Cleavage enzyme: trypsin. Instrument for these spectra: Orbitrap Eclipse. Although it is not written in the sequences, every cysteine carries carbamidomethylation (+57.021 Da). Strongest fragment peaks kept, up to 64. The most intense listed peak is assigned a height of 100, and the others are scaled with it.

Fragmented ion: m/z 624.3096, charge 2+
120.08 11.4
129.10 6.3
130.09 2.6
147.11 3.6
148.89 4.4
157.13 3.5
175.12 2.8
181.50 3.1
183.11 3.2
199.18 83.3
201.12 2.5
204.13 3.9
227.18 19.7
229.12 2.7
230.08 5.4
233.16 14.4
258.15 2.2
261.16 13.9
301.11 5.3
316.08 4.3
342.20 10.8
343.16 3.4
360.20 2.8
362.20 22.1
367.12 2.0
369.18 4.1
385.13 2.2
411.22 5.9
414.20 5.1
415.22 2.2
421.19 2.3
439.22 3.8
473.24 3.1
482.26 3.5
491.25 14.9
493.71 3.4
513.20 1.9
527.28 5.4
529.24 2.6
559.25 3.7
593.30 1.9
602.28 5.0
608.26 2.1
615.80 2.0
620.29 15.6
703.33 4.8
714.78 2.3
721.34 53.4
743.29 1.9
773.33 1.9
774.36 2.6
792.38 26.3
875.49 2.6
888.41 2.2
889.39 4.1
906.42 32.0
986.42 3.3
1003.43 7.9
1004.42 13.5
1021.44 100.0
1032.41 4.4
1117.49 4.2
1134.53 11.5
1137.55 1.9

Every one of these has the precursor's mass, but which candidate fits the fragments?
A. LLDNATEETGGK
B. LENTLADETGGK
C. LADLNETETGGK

The answer is A. Per candidate, the matched b and y ions number 14 for A, 6 for B and 8 for C.

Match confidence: high
Matched peaks: 129.10 -> y1-H2O, 130.09 -> y1-NH3, 147.11 -> y1, 199.18 -> a2, 201.12 -> LD-CO internal, 204.13 -> y2, 227.18 -> b2, 229.12 -> LD internal, 230.08 -> DN internal, 261.16 -> y3, 301.11 -> DNA internal, 342.20 -> b3, 343.16 -> LDN internal, 362.20 -> y4, 414.20 -> LDNA internal, 439.22 -> b4-NH3, 473.24 -> y5-H2O, 491.25 -> y5, 527.28 -> b5, 559.25 -> y11-NH3++, 602.28 -> y6-H2O, 615.80 -> prec-NH3++, 620.29 -> y6, 703.33 -> y7-H2O, 721.34 -> y7, 774.36 -> y8-H2O, 792.38 -> y8, 888.41 -> y9-H2O, 889.39 -> y9-NH3, 906.42 -> y9, 1003.43 -> y10-H2O, 1004.42 -> y10-NH3, 1021.44 -> y10, 1117.49 -> y11-NH3, 1134.53 -> y11